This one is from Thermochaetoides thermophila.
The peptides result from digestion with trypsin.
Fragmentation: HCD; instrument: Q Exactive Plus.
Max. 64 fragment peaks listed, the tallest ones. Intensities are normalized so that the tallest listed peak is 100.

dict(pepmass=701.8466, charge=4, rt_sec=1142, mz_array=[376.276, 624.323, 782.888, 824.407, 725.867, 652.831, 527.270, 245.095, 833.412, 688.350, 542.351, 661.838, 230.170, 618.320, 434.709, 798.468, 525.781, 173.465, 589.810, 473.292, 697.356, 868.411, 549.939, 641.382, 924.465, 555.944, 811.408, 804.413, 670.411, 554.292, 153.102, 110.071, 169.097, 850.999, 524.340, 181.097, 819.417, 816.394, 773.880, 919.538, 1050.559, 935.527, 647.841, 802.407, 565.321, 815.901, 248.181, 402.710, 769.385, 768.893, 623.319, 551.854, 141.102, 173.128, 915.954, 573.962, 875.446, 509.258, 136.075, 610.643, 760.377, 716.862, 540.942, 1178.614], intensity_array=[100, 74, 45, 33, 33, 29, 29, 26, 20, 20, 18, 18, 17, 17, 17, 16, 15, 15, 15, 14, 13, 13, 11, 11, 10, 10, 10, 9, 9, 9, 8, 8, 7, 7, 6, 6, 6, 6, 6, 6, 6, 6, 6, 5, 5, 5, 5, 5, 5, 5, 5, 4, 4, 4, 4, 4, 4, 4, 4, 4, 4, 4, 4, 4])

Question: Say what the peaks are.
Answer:
imm H: 110.071
int AP-CO: 141.102
int AP: 169.097
tag ion: 230.170
int PM(ox): 245.095
y1: 376.276
y5-CH4SO^2+: 402.710
y5^2+: 434.709
y2-H2O: 509.258
b4-H2O: 524.340
b8^2+: 525.781
y2: 527.270
b4: 542.351
b9^2+: 554.292
b10^2+: 589.810
b11^2+: 618.320
y3: 624.323
b12-H2O^2+: 652.831
b12^2+: 661.838
b5: 670.411
b13-H2O^2+: 688.350
b13^2+: 697.356
b14-H2O^2+: 716.862
b14^2+: 725.867
b15-H2O^2+: 773.880
b15^2+: 782.888
b6: 798.468
y5-CH4SO: 804.413
b16-H2O^2+: 824.407
b16^2+: 833.412
y5: 868.411
y6-CH4SO: 875.446
b18-H2O^2+: 924.465
b7: 935.527
b8: 1050.559
b10: 1178.614

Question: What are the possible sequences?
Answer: (tmt)-ALGAQQHDGAGSAGNTVTAPM(ox)PC(triox)K(tmt)
Assignment confidence: 0.90

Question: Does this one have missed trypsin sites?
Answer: None present.

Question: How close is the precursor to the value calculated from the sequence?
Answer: The calculated value is m/z 701.8481, and the resulting error is -2.2 ppm.

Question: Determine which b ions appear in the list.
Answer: b4, b5, b6, b7, b8, b9, b10, b11, b12, b13, b14, b15 and b16.